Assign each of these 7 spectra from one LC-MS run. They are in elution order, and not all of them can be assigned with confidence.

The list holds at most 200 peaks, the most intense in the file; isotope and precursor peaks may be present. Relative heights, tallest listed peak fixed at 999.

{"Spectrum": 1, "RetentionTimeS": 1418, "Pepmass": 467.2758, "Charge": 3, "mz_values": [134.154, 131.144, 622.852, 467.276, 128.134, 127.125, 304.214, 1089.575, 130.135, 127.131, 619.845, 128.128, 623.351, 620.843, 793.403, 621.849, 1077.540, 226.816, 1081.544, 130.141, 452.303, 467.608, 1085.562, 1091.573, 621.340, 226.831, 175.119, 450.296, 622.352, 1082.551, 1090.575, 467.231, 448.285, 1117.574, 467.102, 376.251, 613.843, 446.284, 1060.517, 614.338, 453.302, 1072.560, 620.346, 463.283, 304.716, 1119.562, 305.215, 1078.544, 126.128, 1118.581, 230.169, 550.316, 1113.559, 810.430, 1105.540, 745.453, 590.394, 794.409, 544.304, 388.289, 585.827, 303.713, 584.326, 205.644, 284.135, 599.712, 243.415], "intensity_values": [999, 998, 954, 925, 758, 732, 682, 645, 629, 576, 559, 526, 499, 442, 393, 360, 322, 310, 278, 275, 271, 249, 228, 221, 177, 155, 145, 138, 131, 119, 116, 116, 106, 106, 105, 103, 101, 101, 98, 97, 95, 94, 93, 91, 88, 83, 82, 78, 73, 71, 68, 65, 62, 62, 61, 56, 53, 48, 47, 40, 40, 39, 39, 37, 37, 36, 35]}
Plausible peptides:
1. [+304.2071]-ASSQDK[+304.2071]R, likely, 75%
2. none of these, unlikely, 25%
Interpreted peaks: reporter (126.128); reporter (127.125); reporter (127.131); reporter (128.128); reporter (128.134); reporter (130.135); reporter (130.141); reporter (131.144); reporter (134.154); y1 (175.119); y2++ (304.214); y2++ isotope (304.716); whole tag (305.215); b1 (376.251); b2 (463.283); precursor+++ (467.276); precursor+++ isotope (467.608); b3 (550.316); y2-NH3 (590.394); b5 (793.403); b5 isotope (794.409)

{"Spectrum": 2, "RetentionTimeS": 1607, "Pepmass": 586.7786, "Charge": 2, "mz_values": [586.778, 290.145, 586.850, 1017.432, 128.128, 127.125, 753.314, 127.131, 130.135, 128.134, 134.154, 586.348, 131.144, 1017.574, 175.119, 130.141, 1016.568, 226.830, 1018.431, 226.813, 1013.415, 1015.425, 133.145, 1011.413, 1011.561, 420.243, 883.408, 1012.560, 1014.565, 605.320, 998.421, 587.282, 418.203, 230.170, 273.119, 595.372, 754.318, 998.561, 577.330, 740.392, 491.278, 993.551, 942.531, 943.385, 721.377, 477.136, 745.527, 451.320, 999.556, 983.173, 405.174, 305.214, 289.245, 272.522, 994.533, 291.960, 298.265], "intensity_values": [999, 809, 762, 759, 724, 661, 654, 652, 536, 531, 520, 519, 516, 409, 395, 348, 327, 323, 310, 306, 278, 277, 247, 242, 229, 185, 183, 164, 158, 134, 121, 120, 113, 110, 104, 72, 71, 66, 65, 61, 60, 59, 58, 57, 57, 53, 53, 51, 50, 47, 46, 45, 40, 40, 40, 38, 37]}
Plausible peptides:
1. [+304.2071]-DANYDDR, probable, 85%
2. none of these, unlikely, 15%
Formula: C42[13C]7H74N12[15N]2O19; Theoretical neutral mass: 1171.5430 Da; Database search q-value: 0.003
Interpreted peaks: reporter (127.125); reporter (127.131); reporter (128.128); reporter (128.134); reporter (130.135); reporter (130.141); reporter (131.144); reporter (133.145); reporter (134.154); y1 (175.119); y2-NH3 (273.119); y2 (290.145); whole tag (305.214); y3 (405.174); b1 (420.243); b2 (491.278); a3 (577.330); precursor++ (586.778); precursor++ isotope (587.282); b3 (605.320); y6 (753.314); y6 isotope (754.318); b5 (883.408)

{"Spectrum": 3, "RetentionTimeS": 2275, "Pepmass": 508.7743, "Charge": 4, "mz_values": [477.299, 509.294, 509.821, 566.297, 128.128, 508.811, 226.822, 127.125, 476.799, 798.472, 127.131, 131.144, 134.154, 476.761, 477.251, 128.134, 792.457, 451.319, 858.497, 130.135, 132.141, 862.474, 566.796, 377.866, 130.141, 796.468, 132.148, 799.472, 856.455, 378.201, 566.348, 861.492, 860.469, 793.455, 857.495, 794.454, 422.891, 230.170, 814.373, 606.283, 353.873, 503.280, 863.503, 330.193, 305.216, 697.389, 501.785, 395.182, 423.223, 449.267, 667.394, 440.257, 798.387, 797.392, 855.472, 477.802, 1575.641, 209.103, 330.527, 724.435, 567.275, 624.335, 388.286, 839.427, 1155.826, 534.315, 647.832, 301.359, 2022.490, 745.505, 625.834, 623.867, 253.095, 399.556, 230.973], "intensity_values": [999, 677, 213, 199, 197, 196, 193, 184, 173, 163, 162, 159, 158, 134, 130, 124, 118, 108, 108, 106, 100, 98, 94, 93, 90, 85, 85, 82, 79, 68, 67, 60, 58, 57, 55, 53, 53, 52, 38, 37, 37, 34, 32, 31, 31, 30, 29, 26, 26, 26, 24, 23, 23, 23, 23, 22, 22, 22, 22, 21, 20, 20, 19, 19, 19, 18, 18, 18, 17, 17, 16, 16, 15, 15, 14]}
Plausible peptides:
1. [+304.2071]-RYPGTHDYATDK[+304.2071], probable, 90%
Formula: C78[13C]14H140N20[15N]4O27; Theoretical neutral mass: 2031.0671 Da; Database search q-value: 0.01
Interpreted peaks: reporter (127.125); reporter (127.131); reporter (128.128); reporter (128.134); reporter (130.135); reporter (130.141); reporter (131.144); reporter (132.141); reporter (132.148); reporter (134.154); whole tag (305.216); b7+++ (377.866); b7+++ isotope (378.201); b5++ (440.257); y1 (451.319); b7++ (566.297); y2 (566.348); b7++ isotope (566.796); b8++ (647.832); y3 (667.394); b5-H2O (861.492); b5-NH3 (862.474)

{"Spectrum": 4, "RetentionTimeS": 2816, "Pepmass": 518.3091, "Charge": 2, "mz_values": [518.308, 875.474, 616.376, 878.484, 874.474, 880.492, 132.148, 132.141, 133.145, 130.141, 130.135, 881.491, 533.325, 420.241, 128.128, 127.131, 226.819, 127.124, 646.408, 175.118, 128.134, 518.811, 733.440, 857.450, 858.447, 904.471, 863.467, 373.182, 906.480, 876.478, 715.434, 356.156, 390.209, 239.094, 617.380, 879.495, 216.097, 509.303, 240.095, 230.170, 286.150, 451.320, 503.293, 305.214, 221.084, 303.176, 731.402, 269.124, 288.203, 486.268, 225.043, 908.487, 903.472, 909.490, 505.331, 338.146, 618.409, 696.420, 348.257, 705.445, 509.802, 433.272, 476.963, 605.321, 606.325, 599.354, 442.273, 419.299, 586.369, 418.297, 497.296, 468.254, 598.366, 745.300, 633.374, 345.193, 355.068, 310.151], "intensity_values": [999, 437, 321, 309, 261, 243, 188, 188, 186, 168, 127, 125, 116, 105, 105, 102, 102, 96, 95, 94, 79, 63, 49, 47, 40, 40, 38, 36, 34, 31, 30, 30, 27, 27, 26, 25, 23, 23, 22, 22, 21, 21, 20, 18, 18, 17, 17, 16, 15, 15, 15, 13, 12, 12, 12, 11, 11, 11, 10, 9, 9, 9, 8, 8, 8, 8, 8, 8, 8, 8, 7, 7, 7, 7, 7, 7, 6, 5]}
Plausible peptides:
1. [+304.2071]-LDLSAGR, possible, 60%
2. none of these, possible, 40%
Interpreted peaks: reporter (127.124); reporter (127.131); reporter (128.128); reporter (128.134); reporter (130.135); reporter (130.141); reporter (132.141); reporter (132.148); reporter (133.145); y1 (175.118); y3-NH3 (286.150); y3 (303.176); whole tag (305.214); y4-NH3 (373.182); y4 (390.209); b1 (418.297); y5-NH3 (486.268); y5 (503.293); a2 (505.331); precursor-H2O++ (509.303); precursor-H2O++ isotope (509.802); precursor++ (518.308); precursor++ isotope (518.811); b2 (533.325); a3 (618.409); b3 (646.408); a4 (705.445); b4-H2O (715.434); b4 (733.440)

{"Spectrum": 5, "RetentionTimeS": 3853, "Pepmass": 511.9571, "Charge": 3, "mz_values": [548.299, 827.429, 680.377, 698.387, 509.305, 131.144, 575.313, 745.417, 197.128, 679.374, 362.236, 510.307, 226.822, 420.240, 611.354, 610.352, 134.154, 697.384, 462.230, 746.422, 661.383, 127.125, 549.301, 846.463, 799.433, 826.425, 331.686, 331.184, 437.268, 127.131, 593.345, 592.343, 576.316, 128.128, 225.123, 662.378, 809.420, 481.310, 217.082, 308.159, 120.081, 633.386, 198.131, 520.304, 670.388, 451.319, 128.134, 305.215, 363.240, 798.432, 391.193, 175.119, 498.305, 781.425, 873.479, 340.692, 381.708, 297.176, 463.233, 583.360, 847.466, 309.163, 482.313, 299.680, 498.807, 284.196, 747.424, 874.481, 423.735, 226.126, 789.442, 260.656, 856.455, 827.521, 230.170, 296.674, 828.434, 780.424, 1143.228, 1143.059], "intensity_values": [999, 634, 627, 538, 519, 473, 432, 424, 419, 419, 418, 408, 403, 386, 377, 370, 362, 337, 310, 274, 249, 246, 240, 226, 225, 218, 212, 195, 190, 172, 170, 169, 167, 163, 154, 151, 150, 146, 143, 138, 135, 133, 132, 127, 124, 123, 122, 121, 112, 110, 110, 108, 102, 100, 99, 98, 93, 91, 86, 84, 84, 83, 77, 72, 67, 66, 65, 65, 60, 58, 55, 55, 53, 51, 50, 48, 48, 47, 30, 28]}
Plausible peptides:
1. [+304.2071]-DQLQGILASER, confident, 99%
Formula: C59[13C]7H113N17[15N]2O22; Theoretical neutral mass: 1532.8483 Da; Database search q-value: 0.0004
Interpreted peaks: reporter (127.125); reporter (127.131); reporter (128.128); reporter (128.134); reporter (131.144); reporter (134.154); y1 (175.119); internal GIL (284.196); whole tag (305.215); y3 (391.193); b1 (420.240); y4 (462.230); y4 isotope (463.233); a2 (520.304); b2 (548.299); b2 isotope (549.301); y5 (575.313); y5 isotope (576.316); a3 (633.386); b3 (661.383); y6-H2O (670.388); y7 (745.417); y7 isotope (746.422); y7 2nd isotope (747.424); b4 (789.442); b5 (846.463); b5 isotope (847.466); y8-NH3 (856.455); y8 (873.479); y8 isotope (874.481)

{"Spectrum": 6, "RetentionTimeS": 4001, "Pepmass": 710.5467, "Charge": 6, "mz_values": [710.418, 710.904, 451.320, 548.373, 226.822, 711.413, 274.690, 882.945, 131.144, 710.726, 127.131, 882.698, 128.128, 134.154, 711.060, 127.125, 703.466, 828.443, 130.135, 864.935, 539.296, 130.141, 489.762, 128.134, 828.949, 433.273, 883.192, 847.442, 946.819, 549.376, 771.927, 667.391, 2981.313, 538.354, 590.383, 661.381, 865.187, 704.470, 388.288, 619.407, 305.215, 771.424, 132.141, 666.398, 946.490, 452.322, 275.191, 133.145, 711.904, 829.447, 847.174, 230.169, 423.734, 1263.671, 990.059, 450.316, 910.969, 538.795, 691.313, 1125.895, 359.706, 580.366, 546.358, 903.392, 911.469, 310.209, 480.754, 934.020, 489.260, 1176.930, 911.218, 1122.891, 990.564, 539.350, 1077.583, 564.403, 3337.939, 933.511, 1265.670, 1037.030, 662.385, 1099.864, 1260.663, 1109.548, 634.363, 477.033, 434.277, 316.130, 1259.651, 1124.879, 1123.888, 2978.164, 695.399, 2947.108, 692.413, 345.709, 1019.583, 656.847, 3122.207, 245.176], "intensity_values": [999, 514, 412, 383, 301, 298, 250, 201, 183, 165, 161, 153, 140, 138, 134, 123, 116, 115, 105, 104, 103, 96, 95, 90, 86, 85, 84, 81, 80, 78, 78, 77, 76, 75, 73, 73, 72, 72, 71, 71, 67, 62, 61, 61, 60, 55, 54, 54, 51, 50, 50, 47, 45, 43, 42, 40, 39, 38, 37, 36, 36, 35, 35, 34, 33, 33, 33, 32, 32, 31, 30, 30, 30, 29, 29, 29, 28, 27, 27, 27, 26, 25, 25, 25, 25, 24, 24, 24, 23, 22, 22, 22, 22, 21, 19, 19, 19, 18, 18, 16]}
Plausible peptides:
1. [+304.2071]-QIDGEFK[+304.2071]DNPLLHAGHNEPDYRDNAAIAPK[+304.2071], probable, 90%
Formula: C170[13C]21H296N46[15N]6O57; Theoretical neutral mass: 4257.2389 Da; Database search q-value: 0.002
Interpreted peaks: reporter (127.125); reporter (127.131); reporter (128.128); reporter (128.134); reporter (130.135); reporter (130.141); reporter (131.144); reporter (132.141); reporter (133.145); reporter (134.154); y2++ (274.690); y2++ isotope (275.191); whole tag (305.215); y3++ (310.209); b1 (433.273); b1 isotope (434.277); y1 (451.320); y1 isotope (452.322); b2 (546.358); y2 (548.373); y2 isotope (549.376); y3 (619.407); b3 (661.381); b3 isotope (662.385); b8++ (771.424); b8++ isotope (771.927); b9++ (828.443); b9++ isotope (828.949); b9++ 2nd isotope (829.447); b5 (847.442); b11++ (933.511); b11++ isotope (934.020); b12++ (990.059); b12++ isotope (990.564)

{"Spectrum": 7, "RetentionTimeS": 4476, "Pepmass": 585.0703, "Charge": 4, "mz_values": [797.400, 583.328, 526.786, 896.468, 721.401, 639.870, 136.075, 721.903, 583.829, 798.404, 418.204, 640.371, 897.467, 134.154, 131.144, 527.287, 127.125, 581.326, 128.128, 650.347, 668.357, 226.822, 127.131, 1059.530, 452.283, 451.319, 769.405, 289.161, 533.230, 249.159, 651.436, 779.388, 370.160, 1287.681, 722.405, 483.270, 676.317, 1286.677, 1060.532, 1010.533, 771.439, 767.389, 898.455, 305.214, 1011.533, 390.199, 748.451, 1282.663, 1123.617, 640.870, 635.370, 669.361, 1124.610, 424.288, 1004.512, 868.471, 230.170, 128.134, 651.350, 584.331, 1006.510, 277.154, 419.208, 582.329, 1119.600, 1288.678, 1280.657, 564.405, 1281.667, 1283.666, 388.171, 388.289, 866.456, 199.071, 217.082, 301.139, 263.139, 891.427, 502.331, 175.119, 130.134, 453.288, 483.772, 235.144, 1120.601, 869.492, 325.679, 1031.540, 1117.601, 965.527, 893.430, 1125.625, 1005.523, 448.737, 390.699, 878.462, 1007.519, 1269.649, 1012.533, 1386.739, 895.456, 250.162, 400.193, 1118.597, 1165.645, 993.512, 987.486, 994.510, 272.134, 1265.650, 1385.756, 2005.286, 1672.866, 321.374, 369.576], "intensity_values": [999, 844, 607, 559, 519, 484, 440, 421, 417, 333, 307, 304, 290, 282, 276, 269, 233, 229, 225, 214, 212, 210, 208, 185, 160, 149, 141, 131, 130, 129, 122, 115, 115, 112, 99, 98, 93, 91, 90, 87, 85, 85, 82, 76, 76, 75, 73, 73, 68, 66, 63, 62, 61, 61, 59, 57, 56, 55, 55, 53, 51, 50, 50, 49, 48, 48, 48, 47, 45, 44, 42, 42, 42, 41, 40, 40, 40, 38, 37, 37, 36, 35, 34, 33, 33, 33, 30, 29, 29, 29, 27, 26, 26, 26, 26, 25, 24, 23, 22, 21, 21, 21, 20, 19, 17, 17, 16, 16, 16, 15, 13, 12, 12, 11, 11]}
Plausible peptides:
1. [+304.2071]-FESEVYILSK[+304.2071]DEGGR, confident, 99%
Formula: C92[13C]14H167N21[15N]4O33; Theoretical neutral mass: 2336.2509 Da; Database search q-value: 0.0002
Interpreted peaks: reporter (127.125); reporter (127.131); reporter (128.128); reporter (128.134); reporter (130.134); reporter (131.144); reporter (134.154); immonium Y (136.075); y1 (175.119); internal ES-H2O (199.071); internal ES (217.082); internal VY-CO (235.144); internal YI-CO (249.159); internal YI-CO isotope (250.162); internal VY (263.139); y3-NH3 (272.134); internal YI (277.154); y3 (289.161); whole tag (305.214); y4-H2O (400.193); y4 (418.204); y4 isotope (419.208); a1 (424.288); b1 (452.283); b1 isotope (453.288); y6++ (483.270); y6++ isotope (483.772); y7++ (526.786); y7++ isotope (527.287); y5 (533.230); b2 (581.326); b2 isotope (582.329); y8++ (583.328); y8++ isotope (583.829); y8++ 2nd isotope (584.331); internal SK[+304.2071]D (635.370); y9++ (639.870); y9++ isotope (640.371); y9++ 2nd isotope (640.870); b3-H2O (650.347); b3-H2O isotope (651.350); b3 (668.357); b3 isotope (669.361); y10++ (721.401); y10++ isotope (721.903); y10++ 2nd isotope (722.405); internal LSK[+304.2071]D (748.451); a4 (769.405); b4-H2O (779.388); b4 (797.400); b4 isotope (798.404); a5 (868.471); b5-H2O (878.462); b5 (896.468); b5 isotope (897.467); y6 (965.527); a6 (1031.540); b6 (1059.530); b6 isotope (1060.532); y8 (1165.645)

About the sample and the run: The digesting enzyme was trypsin. The measurements were made on Orbitrap Fusion Lumos.